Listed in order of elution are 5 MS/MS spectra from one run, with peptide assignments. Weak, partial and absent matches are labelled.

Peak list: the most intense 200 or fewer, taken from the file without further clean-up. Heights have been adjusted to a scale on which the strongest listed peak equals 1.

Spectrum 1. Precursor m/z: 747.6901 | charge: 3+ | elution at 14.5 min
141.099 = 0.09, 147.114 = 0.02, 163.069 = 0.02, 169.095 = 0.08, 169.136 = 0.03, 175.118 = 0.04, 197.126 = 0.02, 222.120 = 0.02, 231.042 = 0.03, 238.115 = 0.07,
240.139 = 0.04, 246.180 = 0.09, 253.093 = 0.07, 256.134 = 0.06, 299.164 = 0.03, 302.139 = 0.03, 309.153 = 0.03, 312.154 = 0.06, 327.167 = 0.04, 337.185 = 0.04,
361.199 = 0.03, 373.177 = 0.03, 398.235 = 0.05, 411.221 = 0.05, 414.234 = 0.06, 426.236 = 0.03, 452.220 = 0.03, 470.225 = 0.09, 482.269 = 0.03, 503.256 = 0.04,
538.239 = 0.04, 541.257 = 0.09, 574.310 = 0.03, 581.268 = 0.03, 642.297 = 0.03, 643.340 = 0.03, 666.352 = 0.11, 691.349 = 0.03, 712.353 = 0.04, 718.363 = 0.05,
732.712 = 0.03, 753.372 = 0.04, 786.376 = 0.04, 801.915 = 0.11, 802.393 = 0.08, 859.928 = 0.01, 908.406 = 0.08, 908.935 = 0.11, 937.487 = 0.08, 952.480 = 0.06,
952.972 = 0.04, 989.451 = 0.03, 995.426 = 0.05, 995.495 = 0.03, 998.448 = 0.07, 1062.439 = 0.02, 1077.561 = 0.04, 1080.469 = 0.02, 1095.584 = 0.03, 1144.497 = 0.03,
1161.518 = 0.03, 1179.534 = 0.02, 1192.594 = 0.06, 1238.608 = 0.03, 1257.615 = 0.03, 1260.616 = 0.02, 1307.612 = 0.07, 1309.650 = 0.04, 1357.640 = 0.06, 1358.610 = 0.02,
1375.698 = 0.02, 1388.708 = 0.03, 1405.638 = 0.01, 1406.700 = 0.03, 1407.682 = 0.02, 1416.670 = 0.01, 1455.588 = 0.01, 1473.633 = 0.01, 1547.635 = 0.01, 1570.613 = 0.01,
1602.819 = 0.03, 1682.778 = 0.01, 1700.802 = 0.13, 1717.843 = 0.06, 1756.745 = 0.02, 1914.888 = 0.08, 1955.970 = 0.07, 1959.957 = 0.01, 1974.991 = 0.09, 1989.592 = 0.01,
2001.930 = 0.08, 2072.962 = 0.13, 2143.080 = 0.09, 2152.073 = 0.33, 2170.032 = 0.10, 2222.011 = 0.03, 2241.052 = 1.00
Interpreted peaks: 147.114 (y1); 169.095 (b2); 222.120 (b3-H2O); 246.180 (y2); 309.153 (b4-H2O); 312.154 (internal VDP); 327.167 (b4); 426.236 (b5); 470.225 (internal PASVD); 541.257 (b6); 666.352 (y6); 801.915 (y15-H3PO4++); 802.393 (y14++); 908.406 (y16++); 952.480 (y18-H3PO4++); 989.451 (y8); 998.448 (b19++); 1077.561 (y10-H3PO4); 1192.594 (y11-H3PO4); 1307.612 (y12-H3PO4); 1405.638 (y12); 1406.700 (y13-H3PO4); 1602.819 (y15-H3PO4); 1682.778 (y15-H2O); 1700.802 (y15); 1717.843 (y16-H3PO4); 1914.888 (y17); 1974.991 (y19-H3PO4); 2001.930 (y18); 2072.962 (y19); 2170.032 (y20); 2241.052 (precursor)
Leading candidate: APASVDPVVDDVSRS[+79.9663]PAHDVK - 95%
Mass error: +0.5 ppm
Cleavages seen: 12 of 20

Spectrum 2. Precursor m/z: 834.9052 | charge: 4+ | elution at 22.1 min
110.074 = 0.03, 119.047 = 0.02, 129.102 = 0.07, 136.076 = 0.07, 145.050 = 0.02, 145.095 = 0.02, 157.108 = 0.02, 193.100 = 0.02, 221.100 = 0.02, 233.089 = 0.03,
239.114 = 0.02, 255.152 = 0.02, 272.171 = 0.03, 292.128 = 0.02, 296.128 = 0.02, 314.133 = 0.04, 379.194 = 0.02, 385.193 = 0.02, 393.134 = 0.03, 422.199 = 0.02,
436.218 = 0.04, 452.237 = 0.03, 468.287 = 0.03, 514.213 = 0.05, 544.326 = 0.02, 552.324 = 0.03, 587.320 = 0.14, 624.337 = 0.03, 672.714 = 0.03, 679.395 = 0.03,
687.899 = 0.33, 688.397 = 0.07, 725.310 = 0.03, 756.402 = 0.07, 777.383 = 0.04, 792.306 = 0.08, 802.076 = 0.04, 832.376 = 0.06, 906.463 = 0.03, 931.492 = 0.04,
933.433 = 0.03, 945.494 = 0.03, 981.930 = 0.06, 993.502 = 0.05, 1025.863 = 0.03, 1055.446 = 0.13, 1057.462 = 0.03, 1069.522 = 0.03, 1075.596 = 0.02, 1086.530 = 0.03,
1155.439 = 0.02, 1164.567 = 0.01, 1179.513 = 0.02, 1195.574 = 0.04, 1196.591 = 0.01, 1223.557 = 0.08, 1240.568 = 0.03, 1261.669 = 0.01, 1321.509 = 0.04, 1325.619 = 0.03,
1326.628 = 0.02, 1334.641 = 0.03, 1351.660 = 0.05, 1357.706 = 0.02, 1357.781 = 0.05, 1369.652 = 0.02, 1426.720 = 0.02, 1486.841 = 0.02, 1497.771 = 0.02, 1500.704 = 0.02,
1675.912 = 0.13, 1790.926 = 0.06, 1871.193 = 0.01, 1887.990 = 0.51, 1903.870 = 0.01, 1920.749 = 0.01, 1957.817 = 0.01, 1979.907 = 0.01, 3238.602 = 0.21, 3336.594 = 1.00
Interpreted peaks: 136.076 (imm. Y); 157.108 (y1-H2O); 272.171 (y2); 314.133 (internal PDT); 393.134 (b3); 468.287 (y4); 514.213 (internal PDTAE); 672.714 (y18+++); 679.395 (y12-NH3++); 687.899 (y12++); 688.397 (y12++ isotope); 725.310 (b12++); 981.930 (b17++); 1055.446 (b9-H3PO4); 1223.557 (b11-H3PO4); 1321.509 (b11); 1351.660 (b12-H3PO4); 1357.781 (y12-NH3); 1675.912 (y15); 1790.926 (y16); 1887.990 (y17); 3336.594 (precursor)
Leading candidate: YDNENRPPS[+79.9663]PAKPDTAEPPSRQEVLPVPR - 90%
Mass error: -0.6 ppm
Cleavages seen: 8 of 28

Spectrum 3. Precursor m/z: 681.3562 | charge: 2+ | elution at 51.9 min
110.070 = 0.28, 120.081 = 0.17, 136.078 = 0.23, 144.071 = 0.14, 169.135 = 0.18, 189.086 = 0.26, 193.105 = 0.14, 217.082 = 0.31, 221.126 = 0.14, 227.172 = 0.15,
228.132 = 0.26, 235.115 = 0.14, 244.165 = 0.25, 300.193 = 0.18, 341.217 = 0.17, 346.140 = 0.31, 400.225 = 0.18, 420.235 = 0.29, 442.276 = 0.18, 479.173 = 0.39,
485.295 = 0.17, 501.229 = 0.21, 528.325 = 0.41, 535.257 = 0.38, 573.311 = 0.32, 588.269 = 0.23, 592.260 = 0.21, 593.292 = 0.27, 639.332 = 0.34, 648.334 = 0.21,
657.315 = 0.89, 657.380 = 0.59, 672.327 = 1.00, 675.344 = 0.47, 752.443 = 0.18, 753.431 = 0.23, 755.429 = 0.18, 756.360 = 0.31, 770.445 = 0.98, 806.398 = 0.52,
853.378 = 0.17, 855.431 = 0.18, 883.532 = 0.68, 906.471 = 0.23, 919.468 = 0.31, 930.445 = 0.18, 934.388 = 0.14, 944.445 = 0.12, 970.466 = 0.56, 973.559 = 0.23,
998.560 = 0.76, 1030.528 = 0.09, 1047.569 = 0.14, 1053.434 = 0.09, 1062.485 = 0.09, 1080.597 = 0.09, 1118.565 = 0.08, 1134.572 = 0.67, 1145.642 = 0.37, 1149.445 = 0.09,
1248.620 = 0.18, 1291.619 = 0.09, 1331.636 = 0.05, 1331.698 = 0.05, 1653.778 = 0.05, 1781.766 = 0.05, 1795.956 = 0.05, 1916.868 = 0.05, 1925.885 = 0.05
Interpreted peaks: 228.132 (b2); 535.257 (y4); 648.334 (y5); 806.398 (y7); 919.468 (y8); 1030.528 (y9-NH3); 1134.572 (y10); 1248.620 (y11)
Leading candidate: INSQLGTIDSWK - 70%; other - 30%

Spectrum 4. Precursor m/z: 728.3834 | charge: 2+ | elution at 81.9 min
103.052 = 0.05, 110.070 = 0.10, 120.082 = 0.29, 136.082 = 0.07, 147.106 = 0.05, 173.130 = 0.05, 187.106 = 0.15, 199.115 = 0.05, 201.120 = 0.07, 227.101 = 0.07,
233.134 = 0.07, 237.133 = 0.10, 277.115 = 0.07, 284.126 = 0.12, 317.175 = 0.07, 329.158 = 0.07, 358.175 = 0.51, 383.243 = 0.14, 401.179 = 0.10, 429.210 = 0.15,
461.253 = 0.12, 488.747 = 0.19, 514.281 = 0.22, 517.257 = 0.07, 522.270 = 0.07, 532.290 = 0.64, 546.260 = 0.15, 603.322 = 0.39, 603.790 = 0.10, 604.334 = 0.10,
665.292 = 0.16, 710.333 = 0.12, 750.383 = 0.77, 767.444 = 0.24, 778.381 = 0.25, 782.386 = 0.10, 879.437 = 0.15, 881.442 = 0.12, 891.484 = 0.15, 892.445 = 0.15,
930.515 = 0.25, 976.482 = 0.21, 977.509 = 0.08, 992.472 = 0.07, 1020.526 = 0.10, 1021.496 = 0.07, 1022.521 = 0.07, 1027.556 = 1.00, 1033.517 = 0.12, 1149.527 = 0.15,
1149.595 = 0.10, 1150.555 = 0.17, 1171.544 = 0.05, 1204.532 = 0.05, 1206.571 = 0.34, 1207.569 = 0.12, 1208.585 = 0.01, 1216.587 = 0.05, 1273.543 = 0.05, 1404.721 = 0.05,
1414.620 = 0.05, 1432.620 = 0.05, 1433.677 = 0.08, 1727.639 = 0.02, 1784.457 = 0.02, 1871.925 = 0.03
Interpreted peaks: 110.070 (imm. H); 120.082 (imm. F); 358.175 (b3); 383.243 (y3); 429.210 (b4); 514.281 (y9++); 767.444 (y7); 930.515 (y8); 1027.556 (y9)
Leading candidate: [-17.0265]-QVFAPYGEVVHVK - 90%
Mass error: -2.4 ppm
Cleavages seen: 5 of 12

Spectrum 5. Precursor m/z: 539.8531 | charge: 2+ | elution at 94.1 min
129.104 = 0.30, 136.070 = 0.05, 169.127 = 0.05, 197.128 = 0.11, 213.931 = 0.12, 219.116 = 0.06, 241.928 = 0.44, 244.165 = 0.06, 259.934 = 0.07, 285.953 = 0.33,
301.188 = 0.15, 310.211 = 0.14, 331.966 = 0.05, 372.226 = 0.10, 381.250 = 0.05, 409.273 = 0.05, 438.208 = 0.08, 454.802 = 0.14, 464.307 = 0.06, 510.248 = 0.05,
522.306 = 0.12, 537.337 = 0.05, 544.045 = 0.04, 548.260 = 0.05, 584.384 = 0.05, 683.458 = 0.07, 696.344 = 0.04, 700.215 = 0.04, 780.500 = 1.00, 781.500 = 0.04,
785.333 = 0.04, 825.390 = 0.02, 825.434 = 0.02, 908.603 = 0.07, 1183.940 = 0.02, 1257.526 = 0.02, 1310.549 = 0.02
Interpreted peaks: 129.104 (y1-H2O); 197.128 (internal PV); 244.165 (y2); 301.188 (y3); 372.226 (y4); 381.250 (b8-NH3++); 409.273 (b9-H2O++); 454.802 (y9++); 584.384 (y6); 683.458 (y7); 780.500 (y8); 781.500 (y8 isotope); 908.603 (y9)
Leading candidate: AVKPVLVAGPK - 99%
Mass error: +0.6 ppm
Cleavages seen: 7 of 10

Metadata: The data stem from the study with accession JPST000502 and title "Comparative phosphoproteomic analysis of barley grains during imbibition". Cleaved with trypsin. These spectra were measured on TripleTOF 5600.